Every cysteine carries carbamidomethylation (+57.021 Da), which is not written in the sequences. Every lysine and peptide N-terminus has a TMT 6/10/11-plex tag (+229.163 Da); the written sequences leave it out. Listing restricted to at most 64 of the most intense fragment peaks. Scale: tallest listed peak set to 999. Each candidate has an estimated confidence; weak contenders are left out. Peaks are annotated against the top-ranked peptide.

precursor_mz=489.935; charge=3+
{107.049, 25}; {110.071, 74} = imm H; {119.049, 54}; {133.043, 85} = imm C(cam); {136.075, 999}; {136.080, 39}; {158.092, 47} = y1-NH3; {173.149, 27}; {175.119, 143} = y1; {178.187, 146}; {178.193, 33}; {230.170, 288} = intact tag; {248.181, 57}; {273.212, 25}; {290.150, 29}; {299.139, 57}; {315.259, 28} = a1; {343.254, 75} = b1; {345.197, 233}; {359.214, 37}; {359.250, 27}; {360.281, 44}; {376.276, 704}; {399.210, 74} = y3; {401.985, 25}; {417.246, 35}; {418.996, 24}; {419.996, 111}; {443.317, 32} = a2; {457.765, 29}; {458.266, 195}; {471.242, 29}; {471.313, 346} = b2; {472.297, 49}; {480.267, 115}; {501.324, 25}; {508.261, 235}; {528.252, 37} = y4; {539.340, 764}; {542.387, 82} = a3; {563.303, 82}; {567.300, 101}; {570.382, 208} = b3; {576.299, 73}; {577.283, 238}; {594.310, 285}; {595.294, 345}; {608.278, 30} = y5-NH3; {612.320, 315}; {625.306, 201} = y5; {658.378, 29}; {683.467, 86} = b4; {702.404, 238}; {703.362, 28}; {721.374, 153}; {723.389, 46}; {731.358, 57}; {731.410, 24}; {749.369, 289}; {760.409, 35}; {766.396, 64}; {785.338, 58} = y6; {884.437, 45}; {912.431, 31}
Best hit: LQVLCPEHSR - secure, 99%
Modifications: only the fixed ones; Calculated mass: 1466.7867 Da; Intensity explained: 22%; Cleavages seen: 8 of 9; From protein: CXXC-type zinc finger protein 1 (CXXC1, Q9P0U4); Residues: 545-554; Stretches of unproven order: H8-S9

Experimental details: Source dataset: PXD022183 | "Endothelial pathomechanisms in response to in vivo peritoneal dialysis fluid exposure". The sample is from Homo sapiens. Protease for the digest: trypsin. Note that the data were acquired on Q Exactive with HCD fragmentation.